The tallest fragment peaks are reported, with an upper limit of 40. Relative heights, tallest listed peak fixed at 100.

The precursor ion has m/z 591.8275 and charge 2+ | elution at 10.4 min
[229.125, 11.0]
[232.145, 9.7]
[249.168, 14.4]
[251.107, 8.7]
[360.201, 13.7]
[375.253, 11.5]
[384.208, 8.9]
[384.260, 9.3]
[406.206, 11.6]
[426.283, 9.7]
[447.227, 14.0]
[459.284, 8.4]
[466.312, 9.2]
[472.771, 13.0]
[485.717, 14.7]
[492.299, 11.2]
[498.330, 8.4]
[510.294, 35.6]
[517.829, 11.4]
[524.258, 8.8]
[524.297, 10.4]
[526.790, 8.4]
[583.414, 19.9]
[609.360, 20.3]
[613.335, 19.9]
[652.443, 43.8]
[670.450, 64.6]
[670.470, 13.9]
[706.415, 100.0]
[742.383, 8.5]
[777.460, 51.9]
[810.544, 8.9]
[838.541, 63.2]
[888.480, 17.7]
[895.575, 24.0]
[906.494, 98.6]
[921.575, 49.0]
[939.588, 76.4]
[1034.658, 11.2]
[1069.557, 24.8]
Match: LYEAPVYSLK
Confidence: 0.99
Modifications: none
Molecular formula: C57H87N11O16
Error: +6.1 ppm
Intensity explained: 37%
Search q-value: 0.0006
Protein: HSP70 (HSP110c, Q56DP0)
Location: 763-772
Measured neutral mass: 1181.640 Da
Order taken from the database: Y7-K10
Interpreted peaks: int(PVYS) = 447.227 | y4 = 510.294 | y5 = 609.360 | y6 = 706.415 | y7 = 777.460 | y8-H2O = 888.480 | y8 = 906.494 | y9 = 1069.557

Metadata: Digestion enzyme: trypsin.